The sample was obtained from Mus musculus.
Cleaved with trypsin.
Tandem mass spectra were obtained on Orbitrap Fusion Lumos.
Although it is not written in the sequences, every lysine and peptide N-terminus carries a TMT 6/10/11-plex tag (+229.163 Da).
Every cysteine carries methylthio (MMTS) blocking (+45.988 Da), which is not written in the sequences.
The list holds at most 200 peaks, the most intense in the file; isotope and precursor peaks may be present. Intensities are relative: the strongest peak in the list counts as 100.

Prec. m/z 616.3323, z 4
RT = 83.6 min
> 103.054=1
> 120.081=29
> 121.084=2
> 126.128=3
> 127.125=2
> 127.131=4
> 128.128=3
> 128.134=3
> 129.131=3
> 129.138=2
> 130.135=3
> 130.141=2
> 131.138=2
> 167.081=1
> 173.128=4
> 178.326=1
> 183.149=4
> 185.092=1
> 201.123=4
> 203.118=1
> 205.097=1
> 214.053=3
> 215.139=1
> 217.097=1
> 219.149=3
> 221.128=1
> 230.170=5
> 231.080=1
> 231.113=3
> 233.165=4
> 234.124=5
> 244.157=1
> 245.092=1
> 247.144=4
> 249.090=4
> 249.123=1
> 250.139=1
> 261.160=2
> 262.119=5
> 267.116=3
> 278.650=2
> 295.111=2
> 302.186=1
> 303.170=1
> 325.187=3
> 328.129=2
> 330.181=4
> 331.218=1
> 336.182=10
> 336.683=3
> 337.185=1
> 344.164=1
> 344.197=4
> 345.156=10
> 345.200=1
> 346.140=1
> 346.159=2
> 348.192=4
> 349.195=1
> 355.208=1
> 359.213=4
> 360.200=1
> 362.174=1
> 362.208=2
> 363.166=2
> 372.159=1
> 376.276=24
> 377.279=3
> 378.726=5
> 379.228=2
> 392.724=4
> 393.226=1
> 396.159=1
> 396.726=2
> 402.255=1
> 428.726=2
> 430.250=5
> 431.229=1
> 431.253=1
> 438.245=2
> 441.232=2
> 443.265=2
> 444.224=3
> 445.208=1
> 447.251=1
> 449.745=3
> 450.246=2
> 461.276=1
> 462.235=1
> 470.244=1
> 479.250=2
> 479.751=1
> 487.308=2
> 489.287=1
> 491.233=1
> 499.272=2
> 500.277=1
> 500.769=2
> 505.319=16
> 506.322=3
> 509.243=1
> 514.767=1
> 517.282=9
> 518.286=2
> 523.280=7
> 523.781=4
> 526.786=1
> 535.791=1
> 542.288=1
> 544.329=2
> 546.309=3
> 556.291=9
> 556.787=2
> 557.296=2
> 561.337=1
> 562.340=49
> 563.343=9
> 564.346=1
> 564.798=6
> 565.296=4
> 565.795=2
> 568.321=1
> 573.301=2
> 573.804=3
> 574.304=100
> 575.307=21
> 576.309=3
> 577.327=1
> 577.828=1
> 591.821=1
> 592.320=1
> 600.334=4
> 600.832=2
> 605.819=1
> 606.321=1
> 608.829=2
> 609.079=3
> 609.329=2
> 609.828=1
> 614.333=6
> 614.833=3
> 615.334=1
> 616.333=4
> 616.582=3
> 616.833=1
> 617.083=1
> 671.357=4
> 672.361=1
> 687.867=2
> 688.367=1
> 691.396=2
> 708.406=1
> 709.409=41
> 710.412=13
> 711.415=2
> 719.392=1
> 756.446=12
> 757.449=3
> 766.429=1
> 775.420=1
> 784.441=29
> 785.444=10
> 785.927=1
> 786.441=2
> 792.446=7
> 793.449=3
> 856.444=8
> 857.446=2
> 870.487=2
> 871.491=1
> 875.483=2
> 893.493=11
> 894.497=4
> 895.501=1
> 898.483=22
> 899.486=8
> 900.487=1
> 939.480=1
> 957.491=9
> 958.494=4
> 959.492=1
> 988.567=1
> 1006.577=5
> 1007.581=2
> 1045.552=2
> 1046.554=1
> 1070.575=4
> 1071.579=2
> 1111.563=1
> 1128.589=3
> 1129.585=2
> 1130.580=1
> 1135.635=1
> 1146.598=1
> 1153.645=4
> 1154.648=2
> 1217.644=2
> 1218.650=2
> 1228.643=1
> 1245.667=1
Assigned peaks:
376.276 y1
505.319 y2
562.340 y3
709.409 y4
355.208 y4^2
856.444 y5
428.726 y5^2
957.491 y6
479.250 y6^2
1070.575 y7
535.791 y7^2
1217.644 y8
359.213 b1
430.250 b2
517.282 b3
574.304 b4
671.357 b5
784.441 b6
898.483 b7
1045.552 b8
1146.598 b9
1245.667 b10
487.308 y2-H2O
244.157 y2-H2O^2
544.329 y3-H2O
691.396 y4-H2O
792.446 y5-CH4SO
396.726 y5-CH4SO^2
893.493 y6-CH4SO
939.480 y6-H2O
447.251 y6-CH4SO^2
470.244 y6-H2O^2
1006.577 y7-CH4SO
526.786 y7-H2O^2
1153.645 y8-CH4SO
499.272 b3-H2O
556.291 b4-H2O
766.429 b6-H2O
1128.589 b9-H2O
1228.643 b10-NH3
331.218 a1
402.255 a2
489.287 a3
546.309 a4
756.446 a6
870.487 a7
600.334 parent-CH4SO^4
616.333 parent^4
173.128 internal TV-CO
201.123 internal TV
205.097 internal FG
215.139 internal LT
219.149 internal VF-CO
221.128 internal FT-CO
231.080 internal TM(+15.99)-H2O
231.113 internal FT-H2O
233.165 internal FL-CO
234.124 internal NF-CO
247.144 internal VF
249.090 internal TM(+15.99)
249.123 internal FT
261.160 internal FL
262.119 internal NF
267.116 internal M(+15.99)F-CO
295.111 internal M(+15.99)F
325.187 internal PIN
330.181 internal FTV-H2O
344.164 internal LTM(+15.99)-H2O
344.197 internal FLT-H2O
345.156 internal NFT-H2O
348.192 internal FTV
362.174 internal LTM(+15.99)
362.208 internal FLT
363.166 internal NFT
396.159 internal TM(+15.99)F
461.276 internal TVFL
462.235 internal NFTV
509.243 internal FLTM(+15.99)
573.301 internal PINFT
120.081 imm F
230.170 intact tag
126.128 reporter
127.125 reporter
127.131 reporter
128.128 reporter
128.134 reporter
129.131 reporter
129.138 reporter
130.135 reporter
130.141 reporter
131.138 reporter
121.084 imm F+i
345.200 internal FLT-H2O+i
346.159 internal NFT-H2O+i
349.195 internal FTV+i
377.279 y1+i
431.253 b2+i
479.751 y6^2+i
500.277 b3-H2O+i
506.322 y2+i
518.286 b3+i
557.296 b4-H2O+i
563.343 y3+i
564.346 y3+2i
575.307 b4+i
576.309 b4+2i
616.582 parent^4+i
616.833 parent^4+2i
617.083 parent^4+3i
672.361 b5+i
710.412 y4+i
711.415 y4+2i
757.449 a6+i
785.444 b6+i
786.441 b6+2i
793.449 y5-CH4SO+i
857.446 y5+i
871.491 a7+i
894.497 y6-CH4SO+i
895.501 y6-CH4SO+2i
899.486 b7+i
900.487 b7+2i
958.494 y6+i
959.492 y6+2i
1007.581 y7-CH4SO+i
1046.554 b8+i
1071.579 y7+i
1129.585 b9-H2O+i
1130.580 b9-H2O+2i
1154.648 y8-CH4SO+i
1218.650 y8+i
Sequence: EASGPINFTVFLTM(+15.99)FGEK (0.99)
Mods: oxidation on M14
Error: +1.3 ppm
Intensity explained: 83%
Backbone bonds with an ion: 17 of 17
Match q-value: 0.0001
Order not shown by the fragments: none